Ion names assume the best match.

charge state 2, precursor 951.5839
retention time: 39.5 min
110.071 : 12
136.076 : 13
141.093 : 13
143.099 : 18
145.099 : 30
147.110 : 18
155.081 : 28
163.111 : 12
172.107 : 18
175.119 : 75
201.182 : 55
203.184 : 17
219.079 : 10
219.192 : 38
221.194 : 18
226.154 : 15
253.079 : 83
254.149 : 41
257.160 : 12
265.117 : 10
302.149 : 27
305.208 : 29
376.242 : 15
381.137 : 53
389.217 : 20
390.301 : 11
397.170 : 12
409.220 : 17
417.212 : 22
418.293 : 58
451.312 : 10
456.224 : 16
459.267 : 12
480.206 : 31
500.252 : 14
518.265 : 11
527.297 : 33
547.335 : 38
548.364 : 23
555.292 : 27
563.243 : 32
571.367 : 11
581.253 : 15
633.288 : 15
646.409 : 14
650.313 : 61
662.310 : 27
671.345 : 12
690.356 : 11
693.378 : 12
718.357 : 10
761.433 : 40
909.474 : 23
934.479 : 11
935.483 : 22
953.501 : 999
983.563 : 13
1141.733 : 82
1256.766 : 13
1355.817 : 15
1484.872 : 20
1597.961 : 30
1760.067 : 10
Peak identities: 451.312 y1 +K[iTRAQ8plex] | 548.364 y2 +P | 1141.733 y8 | 571.367 y8++ | 1256.766 y9 +D | 1355.817 y10 +V | 1484.872 y11 +E | 418.293 b1 +[iTRAQ8plex]-L | 547.335 b2 +E | 646.409 b3 +V | 761.433 b4 +D | 390.301 a1 | 305.208 cleaved tag
Call: [iTRAQ8plex]-LEVDGPGLLRPK[iTRAQ8plex]
P(correct): 90%
Modifications: an iTRAQ 8-plex tag on the N-terminus and an iTRAQ 8-plex tag on K12; Chemical formula: C72[13C]14H148N22[15N]2O23; Precursor mass error: -1.4 ppm; Matched intensity: 15%; Organism: Penaeus vannamei; Measured neutral mass: 1901.153 Da; Residues whose order the peaks leave open: G5-R10

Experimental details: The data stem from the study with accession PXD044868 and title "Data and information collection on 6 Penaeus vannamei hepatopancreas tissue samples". The specimen is from Penaeus vannamei. Recorded for this sample: material: hepatopancreas; treatment: white spot syndrome virus infection; time: 12 h post infection. The sample was digested using trypsin. The instrument was Q Exactive HF.